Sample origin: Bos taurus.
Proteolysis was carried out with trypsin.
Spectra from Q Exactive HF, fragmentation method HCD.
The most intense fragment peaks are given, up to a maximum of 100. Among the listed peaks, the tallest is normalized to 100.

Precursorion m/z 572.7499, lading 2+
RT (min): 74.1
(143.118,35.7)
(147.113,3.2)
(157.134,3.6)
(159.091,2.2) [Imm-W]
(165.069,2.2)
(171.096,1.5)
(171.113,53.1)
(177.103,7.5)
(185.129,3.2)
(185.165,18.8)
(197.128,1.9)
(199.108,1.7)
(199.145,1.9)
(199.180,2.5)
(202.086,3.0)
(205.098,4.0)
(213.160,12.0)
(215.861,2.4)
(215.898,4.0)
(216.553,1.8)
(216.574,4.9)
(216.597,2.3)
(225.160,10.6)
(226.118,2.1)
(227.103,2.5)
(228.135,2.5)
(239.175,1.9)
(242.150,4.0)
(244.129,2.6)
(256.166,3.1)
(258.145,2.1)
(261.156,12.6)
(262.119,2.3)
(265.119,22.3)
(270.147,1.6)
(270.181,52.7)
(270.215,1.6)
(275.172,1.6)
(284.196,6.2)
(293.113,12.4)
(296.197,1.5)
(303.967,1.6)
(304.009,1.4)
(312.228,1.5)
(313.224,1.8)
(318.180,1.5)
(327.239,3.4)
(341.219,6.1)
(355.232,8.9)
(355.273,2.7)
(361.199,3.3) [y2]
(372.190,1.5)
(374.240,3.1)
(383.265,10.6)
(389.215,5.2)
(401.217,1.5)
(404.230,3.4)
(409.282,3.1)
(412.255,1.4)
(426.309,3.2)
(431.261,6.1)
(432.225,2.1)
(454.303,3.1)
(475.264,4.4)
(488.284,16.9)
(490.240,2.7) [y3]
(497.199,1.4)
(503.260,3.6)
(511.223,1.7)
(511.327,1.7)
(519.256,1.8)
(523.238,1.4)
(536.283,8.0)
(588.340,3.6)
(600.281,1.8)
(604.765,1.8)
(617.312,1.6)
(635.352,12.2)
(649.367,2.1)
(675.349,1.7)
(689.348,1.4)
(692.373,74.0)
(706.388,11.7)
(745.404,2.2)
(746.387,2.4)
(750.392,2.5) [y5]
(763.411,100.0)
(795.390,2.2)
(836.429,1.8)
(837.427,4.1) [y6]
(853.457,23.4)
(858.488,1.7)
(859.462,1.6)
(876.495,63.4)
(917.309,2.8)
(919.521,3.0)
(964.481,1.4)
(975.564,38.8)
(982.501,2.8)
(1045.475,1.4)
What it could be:
#1 M(ox)C(cam)SFLEWR 0.90
Modified residues: oxidation on M1 and carbamidomethylation on C2 | Formula: C50H73N13O14S2 | Calculated mass: 1143.4841 Da | Precursor mass error: +1.0 ppm | Share of listed intensity explained: 2% | Backbone bonds with an ion: 4 of 7 | Order taken from the database: M1-C2, F4-L5, W7-R8
Looks chimeric with: AVVLAGFGGLNK (2+), giving 147.113 y1; 171.113 b2; 261.156 y2; 270.181 b3; 374.240 y3; 383.265 b4; 431.261 y4; 454.303 b5; 488.284 y5; 511.327 b6; 635.352 y6; 692.373 y7; 763.411 y8; 876.495 y9; 975.564 y10